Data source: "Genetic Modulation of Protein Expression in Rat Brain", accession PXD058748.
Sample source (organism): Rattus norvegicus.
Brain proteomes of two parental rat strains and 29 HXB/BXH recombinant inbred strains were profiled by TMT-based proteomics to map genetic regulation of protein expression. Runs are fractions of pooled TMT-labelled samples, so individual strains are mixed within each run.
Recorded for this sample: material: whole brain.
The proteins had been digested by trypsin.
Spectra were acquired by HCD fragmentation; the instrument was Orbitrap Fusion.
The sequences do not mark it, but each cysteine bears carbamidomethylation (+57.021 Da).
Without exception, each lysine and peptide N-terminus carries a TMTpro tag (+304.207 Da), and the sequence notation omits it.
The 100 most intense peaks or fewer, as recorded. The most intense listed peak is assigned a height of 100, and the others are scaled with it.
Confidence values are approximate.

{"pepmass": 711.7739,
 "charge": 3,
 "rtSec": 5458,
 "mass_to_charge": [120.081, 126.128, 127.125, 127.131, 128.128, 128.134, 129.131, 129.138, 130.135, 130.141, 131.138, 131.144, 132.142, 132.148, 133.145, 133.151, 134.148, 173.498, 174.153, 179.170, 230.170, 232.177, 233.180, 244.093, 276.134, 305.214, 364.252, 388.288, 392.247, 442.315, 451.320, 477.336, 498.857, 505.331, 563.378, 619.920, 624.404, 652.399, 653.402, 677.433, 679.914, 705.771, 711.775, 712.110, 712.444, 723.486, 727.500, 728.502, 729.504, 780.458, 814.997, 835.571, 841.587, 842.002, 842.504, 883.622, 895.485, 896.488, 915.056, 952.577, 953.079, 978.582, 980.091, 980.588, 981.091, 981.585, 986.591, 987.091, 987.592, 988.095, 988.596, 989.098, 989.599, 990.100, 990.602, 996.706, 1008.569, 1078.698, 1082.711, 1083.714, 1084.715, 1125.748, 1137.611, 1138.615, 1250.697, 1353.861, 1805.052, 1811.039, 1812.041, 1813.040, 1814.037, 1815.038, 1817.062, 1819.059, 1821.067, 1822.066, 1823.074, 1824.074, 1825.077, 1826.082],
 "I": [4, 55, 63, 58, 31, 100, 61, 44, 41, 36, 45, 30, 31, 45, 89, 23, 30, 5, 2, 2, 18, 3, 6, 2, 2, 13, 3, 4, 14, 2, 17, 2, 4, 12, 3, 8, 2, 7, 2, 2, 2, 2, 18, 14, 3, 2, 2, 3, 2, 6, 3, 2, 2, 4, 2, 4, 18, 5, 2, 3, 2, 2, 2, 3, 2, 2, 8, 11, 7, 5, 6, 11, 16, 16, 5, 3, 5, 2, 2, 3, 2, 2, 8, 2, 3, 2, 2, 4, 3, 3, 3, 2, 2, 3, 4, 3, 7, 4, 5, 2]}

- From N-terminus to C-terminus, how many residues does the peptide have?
  Number of residues: 10.

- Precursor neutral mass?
  2132.300 Da [(m/z − 1.00728) × 3].

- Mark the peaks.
  451.32: y1+ +K, 883.62: y2+ +K, 442.32: y2++, 996.71: y3+ +L, 498.86: y3++, 1125.75: y4+ +E, 563.38: y4++, 619.92: y5++ +L, 1353.86: y6+ +D, 677.43: y6++, 815.00: y8++ +FQ, 392.25: b1+ +S, 505.33: b2+ +L, 652.40: b3+ +F, 780.46: b4+ +Q, 895.49: b5+ +D, 1008.57: b6+ +L, 1137.61: b7+ +E, 1250.70: b8+ +L, 842.00: b9++ +K, 364.25: a1+, 477.34: a2+, 624.40: a3+, 705.77: precursor-H2O+++, 711.78: precursor+++, 244.09: int(QD), 276.13: int(FQ), 120.08: imm. F, 305.21: tag ion, 126.13: tag reporter, 127.13: tag reporter, 127.13: tag reporter, 128.13: tag reporter, 128.13: tag reporter, 129.13: tag reporter, 129.14: tag reporter, 130.14: tag reporter, 130.14: tag reporter, 131.14: tag reporter, 131.14: tag reporter, 132.14: tag reporter, 132.15: tag reporter, 133.15: tag reporter, 133.15: tag reporter, 134.15: tag reporter, 653.40: b3+ isotope, 712.11: precursor+++ isotope, 712.44: precursor+++ 2nd isotope, 842.50: b9++ isotope, 896.49: b5+ isotope, 1138.62: b7+ isotope

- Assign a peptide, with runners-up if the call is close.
  1) SLFQDLELKK (99%)

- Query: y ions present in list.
  y1, y2, y3, y4, y5, y6 and y8.